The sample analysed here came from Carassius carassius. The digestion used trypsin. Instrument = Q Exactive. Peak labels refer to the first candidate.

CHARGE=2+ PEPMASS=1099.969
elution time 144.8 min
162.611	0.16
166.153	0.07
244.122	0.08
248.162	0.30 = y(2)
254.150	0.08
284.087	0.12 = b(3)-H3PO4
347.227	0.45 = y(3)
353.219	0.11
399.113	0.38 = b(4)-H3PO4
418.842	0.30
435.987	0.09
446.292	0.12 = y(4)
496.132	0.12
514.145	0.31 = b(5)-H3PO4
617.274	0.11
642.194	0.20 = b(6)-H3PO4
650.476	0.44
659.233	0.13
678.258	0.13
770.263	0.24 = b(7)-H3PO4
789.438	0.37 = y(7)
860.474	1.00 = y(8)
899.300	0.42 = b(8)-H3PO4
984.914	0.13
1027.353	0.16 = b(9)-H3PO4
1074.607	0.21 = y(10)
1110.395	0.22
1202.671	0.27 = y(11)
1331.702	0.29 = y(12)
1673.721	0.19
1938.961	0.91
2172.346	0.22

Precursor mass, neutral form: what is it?
2197.923 Da = 2 × (m/z − 1.00728).

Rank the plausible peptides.
[+42.0106]-S[+79.9663]GDDDQQEQTIADDLVVTK
Est. probability: 99%
Lower-ranked matches: none